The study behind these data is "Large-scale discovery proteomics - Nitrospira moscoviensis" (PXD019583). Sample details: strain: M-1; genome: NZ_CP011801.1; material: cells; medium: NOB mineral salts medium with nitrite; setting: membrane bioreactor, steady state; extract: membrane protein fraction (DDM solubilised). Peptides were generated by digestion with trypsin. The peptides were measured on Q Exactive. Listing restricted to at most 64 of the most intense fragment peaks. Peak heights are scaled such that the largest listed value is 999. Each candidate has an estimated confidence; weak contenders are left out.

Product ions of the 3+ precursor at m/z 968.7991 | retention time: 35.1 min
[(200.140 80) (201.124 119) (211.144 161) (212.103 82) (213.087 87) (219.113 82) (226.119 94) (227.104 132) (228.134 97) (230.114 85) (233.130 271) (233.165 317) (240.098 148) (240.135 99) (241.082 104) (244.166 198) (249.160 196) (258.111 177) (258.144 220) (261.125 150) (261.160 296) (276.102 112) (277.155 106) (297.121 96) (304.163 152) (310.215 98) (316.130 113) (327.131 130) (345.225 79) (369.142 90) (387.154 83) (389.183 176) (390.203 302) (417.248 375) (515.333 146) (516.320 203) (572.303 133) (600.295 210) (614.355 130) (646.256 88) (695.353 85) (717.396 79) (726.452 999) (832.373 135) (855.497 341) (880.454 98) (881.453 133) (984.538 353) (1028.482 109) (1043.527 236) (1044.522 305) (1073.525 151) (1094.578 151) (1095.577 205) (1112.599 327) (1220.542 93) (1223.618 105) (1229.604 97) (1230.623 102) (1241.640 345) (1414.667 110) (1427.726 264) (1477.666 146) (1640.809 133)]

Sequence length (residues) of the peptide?
Its length is 22 residues.

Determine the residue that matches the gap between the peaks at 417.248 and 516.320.
It works out to 99.072, which fits valine (V) (residue mass 99.068).

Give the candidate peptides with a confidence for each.
- YLWHPFTQM(ox)QEWEQEEPLVIER [0.99]

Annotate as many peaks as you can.
304.163 (y2), 417.248 (y3), 516.320 (y4), 726.452 (y6), 855.497 (y7), 984.538 (y8), 1112.599 (y9), 1241.640 (y10), 1427.726 (y11), 277.155 (b2), 600.295 (b4), 1073.525 (b8), 1477.666 (b11), 832.373 (b12 2+), 1094.578 (y9-H2O), 1095.577 (y9-NH3), 249.160 (a2), 572.303 (a4), 211.144 (PL internal), 212.103 (TQ-H2O internal), 227.104 (EP internal), 230.114 (TQ internal), 240.098 (QE-H2O internal), 258.111 (QE internal), 276.102 (QM(ox) internal), 310.215 (PLV internal), 316.130 (EW internal), 369.142 (EQE-H2O internal), 387.154 (EQE internal)

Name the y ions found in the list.
y2, y3, y4, y6, y7, y8, y9, y10 and y11.

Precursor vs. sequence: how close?
The error is +5.7 ppm relative to the theoretical m/z of 968.7936.